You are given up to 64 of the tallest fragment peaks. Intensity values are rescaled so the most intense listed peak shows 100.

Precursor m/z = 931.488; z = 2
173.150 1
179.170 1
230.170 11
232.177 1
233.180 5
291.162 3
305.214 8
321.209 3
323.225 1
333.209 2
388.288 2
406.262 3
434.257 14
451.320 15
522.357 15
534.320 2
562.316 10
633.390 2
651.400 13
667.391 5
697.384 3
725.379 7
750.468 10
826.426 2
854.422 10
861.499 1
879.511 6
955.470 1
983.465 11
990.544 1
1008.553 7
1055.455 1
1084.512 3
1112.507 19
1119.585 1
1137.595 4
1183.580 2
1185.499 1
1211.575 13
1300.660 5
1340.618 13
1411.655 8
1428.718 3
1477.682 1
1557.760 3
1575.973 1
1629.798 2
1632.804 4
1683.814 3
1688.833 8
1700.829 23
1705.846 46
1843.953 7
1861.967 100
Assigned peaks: y1 451.320, y2 522.357, y3 651.400, y4 750.468, y5 879.511, y6 1008.553, y7 1137.595, y8 1300.660, y9 1428.718, b1 434.257, b2 562.316, b3 725.379, b4 854.422, b5 983.465, b6 1112.507, b7 1211.575, b8 1340.618, b9 1411.655, y3-18 633.390, y5-18 861.499, y6-18 990.544, y7-18 1119.585, a1 406.262, a2 534.320, a3 697.384, a4 826.426, a5 955.470, a6 1084.512, a7 1183.580, precursor 1861.967, cleaved tag 305.214
Candidates, best first: {"[+304.2071]-EQYEEEVEAK[+304.2071]": 0.99}
Modified residues: a TMTpro tag on the N-terminus and a TMTpro tag on K10 | Bond coverage: 9 of 9 | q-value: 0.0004

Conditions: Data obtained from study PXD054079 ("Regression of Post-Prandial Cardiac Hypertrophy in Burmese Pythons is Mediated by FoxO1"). The biological material was derived from Python bivittatus. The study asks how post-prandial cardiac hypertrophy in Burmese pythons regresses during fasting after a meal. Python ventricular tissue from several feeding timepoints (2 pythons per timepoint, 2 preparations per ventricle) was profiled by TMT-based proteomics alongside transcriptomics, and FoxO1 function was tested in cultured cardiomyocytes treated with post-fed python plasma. Recorded for this sample: material: heart ventricle tissue; mixed: pooled feeding timepoints (TMT multiplex). Enzyme: trypsin. Mass spectrometer used: Q Exactive HF-X. The software merged each recognised isotope cluster into one peak at charge 1.